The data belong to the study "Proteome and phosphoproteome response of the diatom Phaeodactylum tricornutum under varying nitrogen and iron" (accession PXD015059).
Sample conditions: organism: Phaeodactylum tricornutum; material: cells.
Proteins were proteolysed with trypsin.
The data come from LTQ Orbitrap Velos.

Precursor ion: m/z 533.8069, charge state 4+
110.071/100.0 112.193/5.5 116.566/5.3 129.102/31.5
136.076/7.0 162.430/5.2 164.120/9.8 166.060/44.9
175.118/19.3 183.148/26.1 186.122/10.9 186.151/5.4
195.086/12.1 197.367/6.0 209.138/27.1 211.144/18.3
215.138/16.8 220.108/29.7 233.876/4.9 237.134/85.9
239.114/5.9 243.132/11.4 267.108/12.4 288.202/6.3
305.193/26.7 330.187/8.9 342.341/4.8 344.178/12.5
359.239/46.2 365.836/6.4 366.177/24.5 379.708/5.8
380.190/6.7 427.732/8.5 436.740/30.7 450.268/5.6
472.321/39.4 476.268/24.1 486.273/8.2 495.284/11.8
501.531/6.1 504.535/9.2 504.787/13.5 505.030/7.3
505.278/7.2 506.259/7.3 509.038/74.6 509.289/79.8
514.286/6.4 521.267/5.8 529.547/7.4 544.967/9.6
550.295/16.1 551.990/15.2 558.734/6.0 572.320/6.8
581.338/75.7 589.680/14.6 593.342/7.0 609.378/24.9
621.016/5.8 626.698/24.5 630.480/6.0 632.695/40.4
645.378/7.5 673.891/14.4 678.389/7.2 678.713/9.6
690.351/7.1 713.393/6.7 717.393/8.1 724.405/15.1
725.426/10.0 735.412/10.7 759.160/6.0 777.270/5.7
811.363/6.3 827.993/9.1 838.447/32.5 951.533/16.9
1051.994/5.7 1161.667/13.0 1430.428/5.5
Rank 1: VHELLGHGKPIINDHIALR
Estimated confidence: almost certain
Mods: none
Molecular formula: C96H158N30O25
Bonds covered: 17 of 18
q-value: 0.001
Precursor neutral mass: 2131.198 Da
Order not fixed by the main ion series: P10-I11
Ion assignments:
m/z 175.118: y1
m/z 288.202: y2
m/z 359.239: y3
m/z 472.321: y4
m/z 609.378: y5
m/z 305.193: y5^2
m/z 724.405: y6
m/z 838.447: y7
m/z 951.533: y8
m/z 476.268: y8^2
m/z 1161.667: y10
m/z 581.338: y10^2
m/z 645.378: y11^2
m/z 673.891: y12^2
m/z 495.284: y13^3
m/z 514.286: y14^3
m/z 551.990: y15^3
m/z 589.680: y16^3
m/z 632.695: y17^3
m/z 678.389: y18^3
m/z 509.038: y18^4
m/z 237.134: b2
m/z 366.177: b3
m/z 486.273: b9^2
m/z 209.138: a2
m/z 529.547: precursor-17^4
m/z 183.148: internal PI-28
m/z 186.122: internal GK
m/z 195.086: internal GH
m/z 211.144: internal PI
m/z 215.138: internal EL-28
m/z 239.114: internal HE-28
m/z 243.132: internal EL
m/z 267.108: internal HE
m/z 380.190: internal HEL
m/z 690.351: internal PIINDH
m/z 110.071: imm H
m/z 509.289: y18^4 iso1